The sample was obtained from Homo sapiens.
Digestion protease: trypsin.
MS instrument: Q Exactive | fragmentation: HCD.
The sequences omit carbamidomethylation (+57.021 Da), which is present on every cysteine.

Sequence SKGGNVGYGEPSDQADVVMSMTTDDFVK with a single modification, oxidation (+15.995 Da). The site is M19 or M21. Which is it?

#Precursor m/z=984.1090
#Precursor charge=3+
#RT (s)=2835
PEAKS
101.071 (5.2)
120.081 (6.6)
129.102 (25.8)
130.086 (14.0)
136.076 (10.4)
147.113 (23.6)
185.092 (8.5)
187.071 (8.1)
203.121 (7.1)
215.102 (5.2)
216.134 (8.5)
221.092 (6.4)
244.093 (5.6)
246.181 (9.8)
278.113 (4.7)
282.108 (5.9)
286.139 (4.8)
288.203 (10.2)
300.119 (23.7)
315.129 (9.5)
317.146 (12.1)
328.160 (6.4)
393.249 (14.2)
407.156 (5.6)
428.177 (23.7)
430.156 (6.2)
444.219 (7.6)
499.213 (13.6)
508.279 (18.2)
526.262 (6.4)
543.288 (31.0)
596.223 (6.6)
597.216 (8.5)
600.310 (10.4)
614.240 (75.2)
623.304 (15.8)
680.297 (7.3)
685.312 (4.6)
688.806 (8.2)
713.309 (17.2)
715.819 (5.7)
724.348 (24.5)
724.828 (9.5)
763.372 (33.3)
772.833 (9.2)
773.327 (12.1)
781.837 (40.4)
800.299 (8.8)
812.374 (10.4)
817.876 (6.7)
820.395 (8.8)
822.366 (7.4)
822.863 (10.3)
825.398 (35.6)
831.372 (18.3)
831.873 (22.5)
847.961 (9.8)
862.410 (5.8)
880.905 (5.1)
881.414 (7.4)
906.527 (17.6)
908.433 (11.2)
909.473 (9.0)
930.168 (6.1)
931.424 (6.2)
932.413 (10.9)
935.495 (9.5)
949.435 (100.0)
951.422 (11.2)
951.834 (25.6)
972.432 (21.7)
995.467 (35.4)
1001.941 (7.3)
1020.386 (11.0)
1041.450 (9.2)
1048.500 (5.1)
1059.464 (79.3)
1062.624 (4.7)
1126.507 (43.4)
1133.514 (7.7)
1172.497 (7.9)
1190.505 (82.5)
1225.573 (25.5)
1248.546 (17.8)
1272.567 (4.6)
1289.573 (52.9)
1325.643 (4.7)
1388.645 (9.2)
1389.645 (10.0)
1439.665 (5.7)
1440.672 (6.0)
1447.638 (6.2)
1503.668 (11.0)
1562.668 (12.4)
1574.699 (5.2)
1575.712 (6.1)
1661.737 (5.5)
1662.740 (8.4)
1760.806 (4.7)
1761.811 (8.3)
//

With the modification at M21, the peptide reads SKGGNVGYGEPSDQADVVMSM(+15.99)TTDDFVK. It is M21, and not M19, that fits y8 at 972.432 and y9 at 1059.464.

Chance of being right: 99%
Peak labels:
y1 147.113
y2 246.181
y3 393.249
y4 508.279
y5 623.304
y6 724.348
y7 825.398
y8 972.432
y9 1059.464
y10 1190.505
y11 1289.573
y12 1388.645
y13 1503.668
y14 1574.699
b2 216.134
b5 444.219
b6 543.288
b7 600.310
b8 763.372
b9 820.395
b10 949.435
b12 1133.514
b13 1248.546
b14^2 688.806
b15 1447.638
b16 1562.668
b16^2 781.837
b17 1661.737
b17^2 831.372
b18 1760.806
b18^2 880.905
y1-H2O 129.102
y1-NH3 130.086
y8-CH4SO 908.433
y9-CH4SO 995.467
y9-H2O 1041.450
y10-CH4SO 1126.507
y10-H2O 1172.497
y11-CH4SO 1225.573
y13-CH4SO 1439.665
b6-NH3 526.262
b10-H2O 931.424
b10-NH3 932.413
b14-NH3^2 680.297
b16-H2O^2 772.833
b16-NH3^2 773.327
b17-H2O^2 822.366
b17-NH3^2 822.863
internal PS 185.092
internal GE 187.071
internal DV 215.102
internal GY 221.092
internal DQ 244.093
internal GYG 278.113
internal PSD-H2O 282.108
internal ADV 286.139
internal PSD 300.119
internal DQA 315.129
internal GGNV 328.160
internal GYGE 407.156
internal PSDQ 428.177
internal DQAD 430.156
internal PSDQA 499.213
internal PSDQAD 614.240
Q immonium 101.071
F immonium 120.081
Y immonium 136.076
b17^2 M+1 831.873
b18^2 M+1 881.414
y12 M+1 1389.645
y13-CH4SO M+1 1440.672
y14 M+1 1575.712
b17 M+1 1662.740
b18 M+1 1761.811